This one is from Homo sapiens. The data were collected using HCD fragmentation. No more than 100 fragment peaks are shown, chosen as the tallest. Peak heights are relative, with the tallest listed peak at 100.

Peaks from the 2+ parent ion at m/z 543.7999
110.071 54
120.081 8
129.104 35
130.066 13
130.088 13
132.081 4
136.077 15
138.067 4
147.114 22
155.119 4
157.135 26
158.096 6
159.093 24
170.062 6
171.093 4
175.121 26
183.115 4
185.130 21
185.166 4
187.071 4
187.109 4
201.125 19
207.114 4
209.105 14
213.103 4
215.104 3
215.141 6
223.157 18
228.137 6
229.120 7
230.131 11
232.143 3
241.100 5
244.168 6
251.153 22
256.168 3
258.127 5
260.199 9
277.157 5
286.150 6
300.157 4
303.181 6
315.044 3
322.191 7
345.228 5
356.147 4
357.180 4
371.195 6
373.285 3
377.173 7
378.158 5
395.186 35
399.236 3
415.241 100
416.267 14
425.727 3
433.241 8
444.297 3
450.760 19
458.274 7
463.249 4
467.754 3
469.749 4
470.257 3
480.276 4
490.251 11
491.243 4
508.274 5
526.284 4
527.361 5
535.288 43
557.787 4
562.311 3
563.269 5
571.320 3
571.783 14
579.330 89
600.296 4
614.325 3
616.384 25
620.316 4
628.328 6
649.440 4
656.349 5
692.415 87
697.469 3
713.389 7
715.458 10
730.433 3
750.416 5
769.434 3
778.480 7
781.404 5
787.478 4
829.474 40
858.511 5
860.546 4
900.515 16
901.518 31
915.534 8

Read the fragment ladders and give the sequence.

Since the precursor at m/z 543.7999 has charge 2+, its neutral mass is 1085.585 Da.

Here is the y series, read from the C-terminus and starting from water plus a proton (19.018):
y1 175.121: +156.103 = R
y2 303.181: +128.060 = Q
y3 416.267: +113.086 = L/I
y4 579.330: +163.063 = Y
y5 692.415: +113.085 = L/I
y6 829.474: +137.059 = H
y7 900.515: +71.041 = A
Beyond the last y ion, up to the whole peptide (MH+): 186.08 = W

b-ion ladder, read starting at the N-terminus, from a single proton (1.007):
b2 258.127: +257.120 = perhaps A + W, or E + K, or E + Q (order unknown)
b3 395.186: +137.059 = H
b4 508.274: +113.088 = L/I

Assigned peptide WAHLYLQR, theoretical mass 1085.577 Da. The mass differences alone cannot distinguish L from I.

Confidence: very strong
What each peak is:
immonium H: 110.071
immonium Y: 136.077
y1-NH3: 158.096
immonium W: 159.093
y1: 175.121
int AH: 209.105
int HL-CO: 223.157
a2: 230.131
int HL: 251.153
b2: 258.127
int LY: 277.157
y2: 303.181
int AHL: 322.191
b3-H2O: 377.173
b3: 395.186
y3-NH3: 399.236
y6++: 415.241
y3: 416.267
y7++: 450.760
a4: 480.276
b4: 508.274
prec-NH3++: 535.288
y4: 579.330
y5: 692.415
y6: 829.474
y7: 900.515